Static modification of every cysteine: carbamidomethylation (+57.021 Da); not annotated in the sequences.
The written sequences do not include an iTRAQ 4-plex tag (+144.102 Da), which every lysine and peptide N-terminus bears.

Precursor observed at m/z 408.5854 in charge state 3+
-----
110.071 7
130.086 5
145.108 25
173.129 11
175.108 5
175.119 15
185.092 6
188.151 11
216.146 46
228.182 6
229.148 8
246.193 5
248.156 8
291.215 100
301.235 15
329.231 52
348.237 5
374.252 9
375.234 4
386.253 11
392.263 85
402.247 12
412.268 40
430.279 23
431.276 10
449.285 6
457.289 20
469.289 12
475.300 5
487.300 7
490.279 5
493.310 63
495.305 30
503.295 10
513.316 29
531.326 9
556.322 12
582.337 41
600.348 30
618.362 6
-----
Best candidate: AITTSLTTK (confidence 99%)
Modifications: only the fixed ones
Formula: C48[13C]6H98N12[15N]2O17
Matched intensity: 68%
Protein match: UDP-glucose:glycoprotein glucosyltransferase 1 (Uggt1, Q6P5E4)
Location: 46-54
Labelled peaks:
-----
110.071 7 [unknown]
130.086 5 [unknown]
145.108 25 [whole tag]
173.129 11 [unknown]
175.108 5 [unknown]
175.119 15 [unknown]
185.092 6 [unknown]
188.151 11 [a1]
216.146 46 [b1]
228.182 6 [unknown]
229.148 8 [unknown]
246.193 5 [unknown]
248.156 8 [unknown]
291.215 100 [y1]
301.235 15 [a2]
329.231 52 [b2]
348.237 5 [unknown]
374.252 9 [y2-H2O]
375.234 4 [y2-NH3]
386.253 11 [unknown]
392.263 85 [y2]
402.247 12 [unknown]
412.268 40 [b3-H2O]
430.279 23 [b3]
431.276 10 [unknown]
449.285 6 [unknown]
457.289 20 [unknown]
469.289 12 [unknown]
475.300 5 [y3-H2O]
487.300 7 [unknown]
490.279 5 [unknown]
493.310 63 [y3]
495.305 30 [unknown]
503.295 10 [unknown]
513.316 29 [b4-H2O]
531.326 9 [b4]
556.322 12 [unknown]
582.337 41 [unknown]
600.348 30 [b5-H2O]
618.362 6 [b5]
-----

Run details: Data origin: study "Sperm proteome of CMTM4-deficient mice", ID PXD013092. The sample was obtained from Mus musculus. Digest: trypsin. Mass spectrometer used: Q Exactive.